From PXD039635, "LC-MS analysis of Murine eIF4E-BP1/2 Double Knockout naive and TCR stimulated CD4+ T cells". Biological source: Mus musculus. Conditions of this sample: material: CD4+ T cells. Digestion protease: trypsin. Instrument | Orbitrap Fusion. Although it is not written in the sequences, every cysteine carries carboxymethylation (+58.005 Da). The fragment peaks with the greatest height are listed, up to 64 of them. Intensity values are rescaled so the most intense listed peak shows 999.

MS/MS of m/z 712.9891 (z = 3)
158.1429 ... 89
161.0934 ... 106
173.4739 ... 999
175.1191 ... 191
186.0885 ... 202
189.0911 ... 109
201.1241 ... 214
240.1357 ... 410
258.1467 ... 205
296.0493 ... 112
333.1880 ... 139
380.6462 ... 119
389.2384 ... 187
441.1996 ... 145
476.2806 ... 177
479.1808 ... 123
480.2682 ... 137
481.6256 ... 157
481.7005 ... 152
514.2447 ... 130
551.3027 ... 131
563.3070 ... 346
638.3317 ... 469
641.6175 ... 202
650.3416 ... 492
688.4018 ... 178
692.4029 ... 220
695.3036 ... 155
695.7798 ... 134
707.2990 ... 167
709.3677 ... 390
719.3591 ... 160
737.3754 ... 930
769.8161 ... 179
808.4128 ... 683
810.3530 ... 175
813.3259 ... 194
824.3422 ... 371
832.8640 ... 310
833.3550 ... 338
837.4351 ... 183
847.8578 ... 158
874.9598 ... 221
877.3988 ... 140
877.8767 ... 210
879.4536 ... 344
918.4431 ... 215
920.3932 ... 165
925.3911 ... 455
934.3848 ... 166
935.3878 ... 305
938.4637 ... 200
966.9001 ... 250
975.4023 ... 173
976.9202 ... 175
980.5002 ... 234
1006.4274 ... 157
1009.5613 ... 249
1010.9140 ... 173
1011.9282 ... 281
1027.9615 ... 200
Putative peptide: YAEDIFGEICTQASAFASR
Probability: 0.99
Mods: only the fixed ones
Calculated mass: 2135.9470 Da
Precursor error: -0.7 ppm
Explained intensity: 16%
Bonds covered: 10 of 18
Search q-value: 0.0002
Protein match: Actin-binding protein WASF2 (Wasf2, Q8BH43)
Position in protein: 46-64
Peak annotations: 175.12 y1, 333.19 y3, 479.18 b4, 480.27 y4, 551.30 y5, 638.33 y6, 709.37 y7, 837.44 y8, 925.39 b8, 938.46 y9